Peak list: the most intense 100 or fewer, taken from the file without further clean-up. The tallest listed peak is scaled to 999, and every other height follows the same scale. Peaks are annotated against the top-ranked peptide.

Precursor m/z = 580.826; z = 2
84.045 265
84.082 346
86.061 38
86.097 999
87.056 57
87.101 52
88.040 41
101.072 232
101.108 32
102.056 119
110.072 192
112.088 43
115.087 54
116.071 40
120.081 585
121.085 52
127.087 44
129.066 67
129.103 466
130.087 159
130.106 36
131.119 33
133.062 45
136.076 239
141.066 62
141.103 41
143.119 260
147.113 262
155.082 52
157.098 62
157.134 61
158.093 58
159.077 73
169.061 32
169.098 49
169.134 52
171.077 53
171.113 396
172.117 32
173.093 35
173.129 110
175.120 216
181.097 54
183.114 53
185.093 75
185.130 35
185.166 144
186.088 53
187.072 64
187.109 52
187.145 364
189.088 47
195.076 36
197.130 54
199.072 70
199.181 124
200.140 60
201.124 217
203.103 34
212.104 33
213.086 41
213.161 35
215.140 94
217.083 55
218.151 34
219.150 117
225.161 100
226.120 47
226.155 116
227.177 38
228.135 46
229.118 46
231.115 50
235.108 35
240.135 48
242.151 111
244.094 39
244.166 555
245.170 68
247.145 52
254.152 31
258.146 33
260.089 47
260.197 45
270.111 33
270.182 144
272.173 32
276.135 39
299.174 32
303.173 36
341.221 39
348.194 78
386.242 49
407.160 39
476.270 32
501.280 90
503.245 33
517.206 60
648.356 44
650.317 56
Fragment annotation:
84.045 → imm. Q-NH3
84.082 → imm. K-NH3
86.097 → imm. L/I
87.101 → imm. L/I 13C
88.040 → imm. D
101.072 → imm. Q
101.108 → imm. K
120.081 → imm. F
121.085 → imm. F 13C
129.103 → y1-H2O
130.087 → y1-NH3
130.106 → y1-H2O 13C
143.119 → a2
147.113 → y1
171.113 → b2
172.117 → b2 13C
226.155 → y2-H2O
244.166 → y2
245.170 → y2 13C
260.089 → SGD internal
270.111 → GDP internal
270.182 → b3
341.221 → VIQ internal
407.160 → FSGD internal
503.245 → y5
650.317 → y6
Matches:
  VAVIQFSGDPK: firm
Modifications: none
Intensity explained: 51%
Protein match: Collagen type VI alpha 3 chain (COL6A3, A0A286XZP1)
Location: 633-643
Protein's organism: Cavia porcellus
Observed mass: 1159.637 Da

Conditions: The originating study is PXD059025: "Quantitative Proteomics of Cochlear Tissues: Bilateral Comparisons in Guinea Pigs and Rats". Organisms in this study: Rattus norvegicus and Cavia porcellus. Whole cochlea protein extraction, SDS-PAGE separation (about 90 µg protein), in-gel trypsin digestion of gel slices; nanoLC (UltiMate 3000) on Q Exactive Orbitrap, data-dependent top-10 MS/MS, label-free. The sample: run type: fraction series; material: cochlea (whole tissue); health: healthy; extract: SDS-PAGE in-gel trypsin digest; fraction: gel slice 2. Protease: trypsin. Run on Q Exactive, fragmented with HCD.